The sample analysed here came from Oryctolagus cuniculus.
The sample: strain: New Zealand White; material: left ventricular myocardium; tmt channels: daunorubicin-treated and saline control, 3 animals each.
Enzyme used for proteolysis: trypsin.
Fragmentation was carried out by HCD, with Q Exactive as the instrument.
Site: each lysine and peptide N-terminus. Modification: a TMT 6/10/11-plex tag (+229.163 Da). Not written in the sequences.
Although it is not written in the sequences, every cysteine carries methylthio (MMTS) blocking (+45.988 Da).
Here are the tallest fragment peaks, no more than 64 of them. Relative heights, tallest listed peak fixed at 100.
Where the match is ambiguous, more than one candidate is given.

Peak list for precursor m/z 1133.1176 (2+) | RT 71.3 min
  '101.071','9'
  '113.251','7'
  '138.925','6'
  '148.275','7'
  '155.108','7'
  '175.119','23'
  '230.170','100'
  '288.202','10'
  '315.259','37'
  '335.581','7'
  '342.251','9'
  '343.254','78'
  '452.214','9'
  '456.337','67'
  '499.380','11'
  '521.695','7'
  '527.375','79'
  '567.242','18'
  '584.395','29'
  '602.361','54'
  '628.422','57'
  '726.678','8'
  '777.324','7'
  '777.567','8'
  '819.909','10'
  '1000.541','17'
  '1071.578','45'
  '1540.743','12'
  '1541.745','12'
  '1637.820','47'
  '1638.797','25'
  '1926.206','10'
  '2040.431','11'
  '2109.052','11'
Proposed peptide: ILATPPQEDAPSVDISNIR
Confidence in the match: near certain, 99%
Calculated monoisotopic mass: 2264.2215 Da
Precursor error: -0.4 ppm
Cleavages seen: 9 of 18
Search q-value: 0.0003
Protein: Transketolase (TKT, G1TAH7)
Protein positions: 284-302
Residues whose order the peaks leave open: P5-D9, P11-D14, I15-N17
Annotated peaks: 101.071 imm(Q), 175.119 y1, 230.170 intact tag, 288.202 y2, 315.259 a1, 343.254 b1, 452.214 internal PPQE, 456.337 b2, 499.380 a3, 527.375 b3, 567.242 internal PPQED, 602.361 y5, 628.422 b4, 1000.541 y9, 1071.578 y10, 1637.820 y15